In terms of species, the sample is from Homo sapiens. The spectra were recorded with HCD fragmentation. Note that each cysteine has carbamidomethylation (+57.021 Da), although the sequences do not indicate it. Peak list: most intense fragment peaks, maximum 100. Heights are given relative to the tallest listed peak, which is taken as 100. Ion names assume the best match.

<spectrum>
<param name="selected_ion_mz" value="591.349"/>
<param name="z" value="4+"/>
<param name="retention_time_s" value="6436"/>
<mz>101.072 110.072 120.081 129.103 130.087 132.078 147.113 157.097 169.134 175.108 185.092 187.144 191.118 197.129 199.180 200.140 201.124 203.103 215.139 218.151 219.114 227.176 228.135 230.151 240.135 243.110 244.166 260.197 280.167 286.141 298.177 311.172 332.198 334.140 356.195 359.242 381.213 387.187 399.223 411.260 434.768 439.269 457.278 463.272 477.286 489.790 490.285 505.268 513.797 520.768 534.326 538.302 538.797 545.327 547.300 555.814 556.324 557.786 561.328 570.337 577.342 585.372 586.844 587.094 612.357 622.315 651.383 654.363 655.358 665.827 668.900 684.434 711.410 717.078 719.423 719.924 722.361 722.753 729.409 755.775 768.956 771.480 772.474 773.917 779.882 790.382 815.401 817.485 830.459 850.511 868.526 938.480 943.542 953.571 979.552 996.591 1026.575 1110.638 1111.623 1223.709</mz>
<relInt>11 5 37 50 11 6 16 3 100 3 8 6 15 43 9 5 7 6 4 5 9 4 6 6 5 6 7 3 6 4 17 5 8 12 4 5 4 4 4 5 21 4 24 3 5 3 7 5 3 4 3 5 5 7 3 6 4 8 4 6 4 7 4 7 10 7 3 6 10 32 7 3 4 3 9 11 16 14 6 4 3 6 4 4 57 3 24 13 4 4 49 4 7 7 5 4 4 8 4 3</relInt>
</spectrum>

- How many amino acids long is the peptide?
  It has 23 residues.

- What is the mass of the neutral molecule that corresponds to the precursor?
  Applying (m/z − 1.00728) × 4 yields 2361.367 Da.

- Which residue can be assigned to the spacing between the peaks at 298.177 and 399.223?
  Difference 101.046, in line with threonine (T) (residue mass 101.048).

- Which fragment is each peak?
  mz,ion
147.113,y1 +K
218.151,y2 +A
457.278,y5 +PAA
585.372,y6 +K
684.434,y7 +V
771.480,y8 +S
868.526,y9 +P
434.768,y9(2+)
996.591,y10 +Q
1110.638,y11 +N
555.814,y11(2+)
1223.709,y12 +I
612.357,y12(2+)
668.900,y13(2+) +I
719.423,y14(2+) +T
768.956,y15(2+) +V
817.485,y16(2+) +P
545.327,y16(3+)
722.753,y21(3+)
755.775,y22(3+) +V
197.129,b2 +PV
298.177,b3 +T
399.223,b4 +T
729.409,b7 +TTK
463.272,b9(2+) +PV
1026.575,b10 +T
513.797,b10(2+)
570.337,b11(2+) +I
129.103,y1-H2O
130.087,y1-NH3
200.140,y2-H2O
201.124,y2-NH3
850.511,y9-H2O
979.552,y10-NH3
489.790,y10-H2O(2+)
490.285,y10-NH3(2+)
547.300,y11-NH3(2+)
280.167,b3-H2O
381.213,b4-H2O
711.410,b7-H2O
561.328,b11-H2O(2+)
169.134,a2
586.844,precursor-H2O(4+)
587.094,precursor-NH3(4+)
157.097,int(PS-CO)
175.108,int(TT-CO)
185.092,int(PS)
187.144,int(TI-CO)
199.180,int(II-CO)
203.103,int(TT)
215.139,int(TI)
227.176,int(II)
228.135,int(IN)
230.151,int(TK)
240.135,int(PAA)
243.110,int(NQ)
311.172,int(PAAA)
356.195,int(INQ)
411.260,int(PVTI)
101.072,immonium Q
719.924,y14(2+) isotope

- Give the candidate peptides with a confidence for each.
  PVTTTTKPVTIINQPSVKPAAAK, probability 99%

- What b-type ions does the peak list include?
  b2, b3, b4, b7, b9, b10 and b11.